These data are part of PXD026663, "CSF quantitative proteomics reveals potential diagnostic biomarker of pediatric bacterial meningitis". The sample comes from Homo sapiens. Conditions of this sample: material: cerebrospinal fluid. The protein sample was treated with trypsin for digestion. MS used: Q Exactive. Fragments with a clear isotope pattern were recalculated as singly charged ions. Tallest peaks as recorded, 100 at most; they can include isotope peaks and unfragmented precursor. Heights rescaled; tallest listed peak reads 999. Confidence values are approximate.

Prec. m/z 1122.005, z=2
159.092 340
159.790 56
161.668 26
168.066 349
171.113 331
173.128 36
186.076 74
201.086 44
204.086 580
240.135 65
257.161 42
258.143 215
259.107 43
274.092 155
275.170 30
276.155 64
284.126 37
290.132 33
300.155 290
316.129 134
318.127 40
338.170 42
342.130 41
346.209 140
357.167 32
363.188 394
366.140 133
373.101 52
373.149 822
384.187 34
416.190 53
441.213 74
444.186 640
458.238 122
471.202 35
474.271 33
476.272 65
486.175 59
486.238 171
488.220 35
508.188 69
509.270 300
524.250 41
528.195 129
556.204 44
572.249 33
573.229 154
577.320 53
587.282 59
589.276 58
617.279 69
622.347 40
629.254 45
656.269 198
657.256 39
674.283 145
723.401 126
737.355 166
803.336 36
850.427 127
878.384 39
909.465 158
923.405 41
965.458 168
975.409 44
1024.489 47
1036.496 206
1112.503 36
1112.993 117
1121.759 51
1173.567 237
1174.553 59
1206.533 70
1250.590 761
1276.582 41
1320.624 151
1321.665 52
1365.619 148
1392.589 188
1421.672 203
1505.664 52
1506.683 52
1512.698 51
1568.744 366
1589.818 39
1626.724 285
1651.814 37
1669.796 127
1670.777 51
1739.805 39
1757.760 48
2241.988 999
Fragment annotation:
- y2, 275.170
- y3, 346.209
- y4, 509.270
- y5, 622.347
- y6, 723.401
- y8, 909.465
- y9, 1024.489
- y11, 1250.590
- y12, 1365.619
- y13, 1512.698
- y15, 1626.724
- y16, 1757.760
- b2, 171.113
- b3, 300.155
- b4, 486.238
- b5, 617.279
- b8, 878.384
- y2-H2O, 257.161
- y2-NH3, 258.143
- b9-H2O, 975.409
- a4, 458.238
- a5, 589.276
- precursor-H2O 2+, 1112.993
- internal DPE, 342.130
- internal PEDGE, 528.195
- immonium W, 159.092
Peptide call: GLEWMGGFDPEDGETIYAQK [0.99]
Modifications: none | Chemical formula: C100H143N23O34S | Calculated mass: 2241.9888 Da | Matched intensity: 32% | Bond coverage: 14 of 19 | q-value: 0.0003 | Order not shown by the fragments: G1-L2, P10-E11, G13-E14, Q19-K20